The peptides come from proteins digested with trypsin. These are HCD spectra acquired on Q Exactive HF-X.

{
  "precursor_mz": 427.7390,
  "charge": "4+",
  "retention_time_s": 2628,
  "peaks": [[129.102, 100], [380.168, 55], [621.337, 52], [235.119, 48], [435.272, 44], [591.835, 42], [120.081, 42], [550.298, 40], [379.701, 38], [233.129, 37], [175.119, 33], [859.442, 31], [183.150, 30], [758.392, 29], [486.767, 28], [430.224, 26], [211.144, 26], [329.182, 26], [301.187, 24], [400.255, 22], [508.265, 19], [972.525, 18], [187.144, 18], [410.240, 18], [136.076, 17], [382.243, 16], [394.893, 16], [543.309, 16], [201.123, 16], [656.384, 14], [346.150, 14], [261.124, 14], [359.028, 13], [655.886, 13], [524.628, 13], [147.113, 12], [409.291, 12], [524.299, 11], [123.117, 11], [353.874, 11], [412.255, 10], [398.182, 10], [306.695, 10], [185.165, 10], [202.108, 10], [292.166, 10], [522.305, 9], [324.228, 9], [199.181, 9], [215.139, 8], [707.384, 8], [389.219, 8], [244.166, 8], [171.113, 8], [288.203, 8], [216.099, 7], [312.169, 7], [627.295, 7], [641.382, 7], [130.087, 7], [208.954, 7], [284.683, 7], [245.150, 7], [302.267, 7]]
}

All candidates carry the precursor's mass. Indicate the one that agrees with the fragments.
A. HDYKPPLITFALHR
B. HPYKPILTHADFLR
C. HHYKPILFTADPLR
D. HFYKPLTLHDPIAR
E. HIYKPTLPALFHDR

Option B. The number of matched b and y ions is 2 for A, 19 for B, 3 for C, 2 for D and 5 for E.

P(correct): 0.99
Identified fragments:
- 175.12: y1 +R
- 288.20: y2 +L
- 435.27: y3 +F
- 550.30: y4 +D
- 621.34: y5 +A
- 758.39: y6 +H
- 379.70: y6²⁺
- 859.44: y7 +T
- 430.22: y7²⁺
- 972.53: y8 +L
- 486.77: y8²⁺
- 543.31: y9²⁺ +I
- 591.84: y10²⁺ +P
- 394.89: y10³⁺
- 655.89: y11²⁺ +K
- 524.30: y13³⁺ +PY
- 235.12: b2 +HP
- 398.18: b3 +Y
- 312.17: b5²⁺ +KP
- 380.17: b3-H2O
- 508.27: b4-H2O
- 183.15: internal-PI-CO
- 187.14: internal-LT-CO
- 211.14: internal-PI
- 215.14: internal-LT
- 233.13: internal-PY-CO
- 261.12: internal-PY
- 292.17: internal-YK
- 324.23: internal-PIL
- 389.22: internal-PYK
- 120.08: imm(F)
- 136.08: imm(Y)
- 524.63: y13³⁺ iso1
- 656.38: y11²⁺ iso1